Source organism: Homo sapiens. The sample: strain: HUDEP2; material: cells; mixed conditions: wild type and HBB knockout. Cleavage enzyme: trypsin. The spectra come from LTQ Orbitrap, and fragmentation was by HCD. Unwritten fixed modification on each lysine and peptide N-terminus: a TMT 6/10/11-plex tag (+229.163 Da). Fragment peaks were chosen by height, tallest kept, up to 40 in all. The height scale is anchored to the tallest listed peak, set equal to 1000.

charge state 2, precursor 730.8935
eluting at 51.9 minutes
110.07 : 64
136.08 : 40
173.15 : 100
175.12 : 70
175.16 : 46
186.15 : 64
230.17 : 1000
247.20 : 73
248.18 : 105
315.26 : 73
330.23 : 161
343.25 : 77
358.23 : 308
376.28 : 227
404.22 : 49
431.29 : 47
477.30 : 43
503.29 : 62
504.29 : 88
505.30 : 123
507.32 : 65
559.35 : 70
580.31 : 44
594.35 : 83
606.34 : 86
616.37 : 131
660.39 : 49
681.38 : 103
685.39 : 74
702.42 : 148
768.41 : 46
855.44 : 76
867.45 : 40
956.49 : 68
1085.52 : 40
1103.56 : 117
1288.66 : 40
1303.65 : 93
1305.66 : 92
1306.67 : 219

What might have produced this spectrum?
QFTSSSSMK
Match probability: 99%
Other possibilities: none

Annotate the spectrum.
230.17: whole tag, 358.23: b1, 376.28: y1, 330.23: a1, 505.30: b2, 1103.56: y8, 681.38: y4, 606.34: b3, 594.35: y3, 855.44: y6, 956.49: y7, 507.32: y2, 768.41: y5, 477.30: a2, 867.45: b6, 1085.52: b8

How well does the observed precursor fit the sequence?
Since the calculated m/z is 730.8946, the error works out to -1.5 ppm.

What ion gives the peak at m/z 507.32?
mz=507.32; ion=y2; description=the last 2 residues (MK), charge 1+

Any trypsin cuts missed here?
There are none.